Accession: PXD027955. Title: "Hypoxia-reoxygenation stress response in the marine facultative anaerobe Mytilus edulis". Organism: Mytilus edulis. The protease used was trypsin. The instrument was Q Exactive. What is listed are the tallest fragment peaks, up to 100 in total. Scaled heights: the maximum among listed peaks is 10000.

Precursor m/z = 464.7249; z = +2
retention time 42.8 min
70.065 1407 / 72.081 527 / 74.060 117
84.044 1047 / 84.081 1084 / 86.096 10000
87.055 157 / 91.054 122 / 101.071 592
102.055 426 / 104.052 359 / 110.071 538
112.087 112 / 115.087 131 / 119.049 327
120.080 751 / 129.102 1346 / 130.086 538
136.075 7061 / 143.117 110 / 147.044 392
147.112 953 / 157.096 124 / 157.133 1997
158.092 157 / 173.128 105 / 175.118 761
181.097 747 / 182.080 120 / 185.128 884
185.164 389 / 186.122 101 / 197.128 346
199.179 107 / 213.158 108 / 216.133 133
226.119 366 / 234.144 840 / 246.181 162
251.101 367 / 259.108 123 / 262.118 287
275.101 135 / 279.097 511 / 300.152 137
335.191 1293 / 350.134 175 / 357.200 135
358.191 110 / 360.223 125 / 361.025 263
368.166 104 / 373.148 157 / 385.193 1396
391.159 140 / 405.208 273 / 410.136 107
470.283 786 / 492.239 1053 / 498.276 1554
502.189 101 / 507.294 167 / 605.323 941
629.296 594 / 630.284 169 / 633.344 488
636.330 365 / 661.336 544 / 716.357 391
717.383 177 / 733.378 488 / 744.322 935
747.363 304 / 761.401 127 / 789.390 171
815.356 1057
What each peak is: 74.060 [imm. T]; 84.081 [imm. K-NH3]; 86.096 [imm. L/I]; 104.052 [imm. M]; 129.102 [y1-H2O]; 130.086 [y1-NH3]; 136.075 [imm. Y]; 147.112 [y1]; 157.133 [a2]; 185.128 [b2]; 216.133 [y2-H2O]; 234.144 [y2]; 251.101 [internal-DY-CO]; 279.097 [internal-DY]; 300.152 [b3]; 335.191 [y3]; 350.134 [internal-ADY]; 410.136 [internal-DYM]; 629.296 [y5]; 744.322 [y6]; 815.356 [y7]
Peptide candidates: {"LADYMTSK": "firm, 99%"}
Theoretical neutral mass: 927.4372 Da | Precursor mass error: -2.1 ppm | Matched intensity: 59% | Bonds covered: 6 of 7 | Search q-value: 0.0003 | Neutral mass: 927.435 Da | Residues the ladder does not order: Y4-M5